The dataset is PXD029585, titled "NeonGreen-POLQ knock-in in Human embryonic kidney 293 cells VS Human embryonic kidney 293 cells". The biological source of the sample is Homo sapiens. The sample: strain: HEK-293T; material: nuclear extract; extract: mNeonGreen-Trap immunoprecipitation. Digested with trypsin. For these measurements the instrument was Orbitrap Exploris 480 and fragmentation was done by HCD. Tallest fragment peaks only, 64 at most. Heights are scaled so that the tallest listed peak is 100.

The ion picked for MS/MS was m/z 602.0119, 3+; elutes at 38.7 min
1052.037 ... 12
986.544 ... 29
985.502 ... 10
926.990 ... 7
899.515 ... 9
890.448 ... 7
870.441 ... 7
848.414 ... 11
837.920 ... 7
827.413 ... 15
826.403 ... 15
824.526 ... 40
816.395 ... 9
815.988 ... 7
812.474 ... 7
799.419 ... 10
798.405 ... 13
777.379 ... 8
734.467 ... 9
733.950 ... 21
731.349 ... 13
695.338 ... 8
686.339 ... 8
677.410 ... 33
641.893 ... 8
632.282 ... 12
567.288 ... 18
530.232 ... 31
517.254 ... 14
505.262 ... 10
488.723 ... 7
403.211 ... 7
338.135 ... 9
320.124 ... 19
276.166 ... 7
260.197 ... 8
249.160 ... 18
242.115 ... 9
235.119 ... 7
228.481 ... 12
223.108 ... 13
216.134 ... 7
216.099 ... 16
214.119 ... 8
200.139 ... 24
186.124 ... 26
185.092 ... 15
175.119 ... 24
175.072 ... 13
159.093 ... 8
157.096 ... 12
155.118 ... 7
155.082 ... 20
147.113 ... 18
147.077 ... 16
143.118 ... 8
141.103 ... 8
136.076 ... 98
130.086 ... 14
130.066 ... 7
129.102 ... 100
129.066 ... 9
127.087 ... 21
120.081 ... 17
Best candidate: SSYIAASTAKPPKEILK - 0.90
Modified residues: none | Molecular formula: C82H138N20O25 | Explained intensity: 39% | Species: Homo sapiens
Fragment annotation:
129.102 y1-H2O
130.086 y1-NH3
136.076 Y immonium
147.077 a2
147.113 y1
175.072 b2
260.197 y2
320.124 b3-H2O
338.135 b3
641.893 y12²⁺
677.410 y13²⁺
733.950 y14²⁺
824.526 y7
Looks chimeric with: IERPGEGSPM(+15.99)VDNPMR (3+), giving y1 175.119, y3 403.211, y4 517.254, y5 632.282, y6 731.349, b8 826.403